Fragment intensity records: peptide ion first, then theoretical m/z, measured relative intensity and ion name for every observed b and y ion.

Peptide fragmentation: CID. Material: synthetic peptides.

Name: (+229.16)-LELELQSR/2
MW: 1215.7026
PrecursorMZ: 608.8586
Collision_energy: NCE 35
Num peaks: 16
175.12 3 y(1)
262.15 3 y(2)
316.67 2 y(5)^2+
343.25 20 b(1)
373.21 4 y(6)^2+
390.21 4 y(3)
472.30 45 b(2)
503.29 73 y(4)
585.38 22 b(3)
632.34 10 y(5)
714.42 100 b(4)
745.42 40 y(6)
827.51 32 b(5)
874.46 36 y(7)
955.57 28 b(6)
1042.60 15 b(7)

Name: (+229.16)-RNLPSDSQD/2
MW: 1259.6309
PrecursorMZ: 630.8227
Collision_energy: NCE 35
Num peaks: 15
349.14 2 y(3)
355.73 1 b(4)^2+
386.27 2 b(1)
399.25 3 b(5)^2+
456.76 100 b(6)^2+
500.31 9 b(2)
551.19 6 y(5)
564.30 40 b(8)^2+
613.40 54 b(3)
648.25 19 y(6)
710.45 1 b(4)
761.33 2 y(7)
797.48 2 b(5)
912.51 9 b(6)
999.54 3 b(7)

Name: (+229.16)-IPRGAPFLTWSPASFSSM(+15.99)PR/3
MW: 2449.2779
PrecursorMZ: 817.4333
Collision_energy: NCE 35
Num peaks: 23
498.23 8 y(9)^2+
541.34 8 b(8)^2+
541.75 8 y(10)^2+
591.86 17 b(9)^2+
593.27 8 y(5)
684.90 17 b(10)^2+
685.31 21 y(12)^2+
728.42 100 b(11)^2+
740.34 8 y(6)
776.95 4 b(12)^2+
827.37 8 y(7)
855.98 8 b(14)^2+
898.41 4 y(8)
973.03 4 b(16)^2+
995.46 42 y(9)
1054.52 12 y(19)^2+
1081.67 8 b(8)
1082.49 21 y(10)
1090.06 8 b(18)^2+
1182.72 8 b(9)
1268.57 4 y(11)
1369.62 8 y(12)
1455.83 8 b(11)

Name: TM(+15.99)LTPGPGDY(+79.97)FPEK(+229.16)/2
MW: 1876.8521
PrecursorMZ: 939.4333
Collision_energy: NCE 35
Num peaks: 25
362.17 1 b(3)
376.28 6 y(1)
463.22 5 b(4)
560.27 2 b(5)
602.37 8 y(3)
617.30 2 b(6)
631.29 5 y(8)^2+
659.80 2 y(9)^2+
708.33 100 y(10)^2+
749.44 5 y(4)
758.85 11 y(11)^2+
771.37 1 b(8)
815.39 5 y(12)^2+
886.40 9 b(9)
888.91 3 y(13)^2+
992.47 6 y(5)
1107.50 1 y(6)
1129.43 2 b(10)
1164.52 2 y(7)
1261.57 5 y(8)
1276.50 2 b(11)
1318.59 6 y(9)
1415.64 29 y(10)
1502.59 2 b(13)
1516.69 1 y(11)

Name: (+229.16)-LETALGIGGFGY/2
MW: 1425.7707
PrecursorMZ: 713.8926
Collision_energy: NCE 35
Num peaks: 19
239.10 2 y(2)
386.17 7 y(3)
443.19 5 y(4)
472.30 3 b(2)
500.21 50 y(5)
573.34 2 b(3)
613.30 7 y(6)
644.38 11 b(4)
670.32 30 y(7)
757.47 38 b(5)
783.40 10 y(8)
814.49 15 b(6)
854.44 2 y(9)
927.57 100 b(7)
955.49 2 y(10)
984.59 13 b(8)
1041.61 26 b(9)
1188.68 3 b(10)
1245.70 2 b(11)

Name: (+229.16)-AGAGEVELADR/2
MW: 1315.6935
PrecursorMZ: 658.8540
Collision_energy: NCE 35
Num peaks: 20
290.15 3 y(2)
301.21 21 b(1)
302.16 3 y(5)^2+
358.23 16 b(2)
361.18 3 y(3)
429.27 18 b(3)
474.27 64 y(4)
486.29 10 b(4)
603.31 6 y(5)
615.33 70 b(5)
702.38 37 y(6)
714.40 34 b(6)
831.42 3 y(7)
843.44 100 b(7)
888.44 21 y(8)
956.53 26 b(8)
959.48 8 y(9)
1016.50 34 y(10)
1027.56 16 b(9)
1142.59 86 b(10)

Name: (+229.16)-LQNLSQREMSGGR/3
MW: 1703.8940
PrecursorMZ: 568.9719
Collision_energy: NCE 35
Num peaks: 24
175.12 8 y(1)
289.16 6 y(3)
318.64 3 y(6)^2+
343.25 25 b(1)
376.19 33 y(4)
396.69 8 y(7)^2+
460.72 11 y(8)^2+
471.31 33 b(2)
504.24 11 y(9)^2+
507.23 50 y(5)
535.32 33 b(7)^2+
560.78 11 y(10)^2+
585.36 100 b(3)
599.84 36 b(8)^2+
617.80 33 y(11)^2+
636.28 53 y(6)
665.36 33 b(9)^2+
681.83 61 y(12)^2+
698.44 36 b(4)
708.88 28 b(10)^2+
737.39 33 b(11)^2+
765.90 86 b(12)^2+
785.47 22 b(5)
913.53 11 b(6)

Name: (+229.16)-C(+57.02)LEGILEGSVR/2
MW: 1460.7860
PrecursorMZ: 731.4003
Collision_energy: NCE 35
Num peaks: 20
274.19 4 y(2)
361.22 8 y(3)
387.23 2 y(7)^2+
390.20 48 b(1)
418.24 99 y(4)
503.28 28 b(2)
547.28 12 y(5)
632.33 92 b(3)
660.37 27 y(6)
689.35 41 b(4)
773.45 10 y(7)
802.43 83 b(5)
830.47 100 y(8)
915.52 56 b(6)
959.52 43 y(9)
1044.56 99 b(7)
1072.60 50 y(10)
1101.58 18 b(8)
1188.61 20 b(9)
1287.68 14 b(10)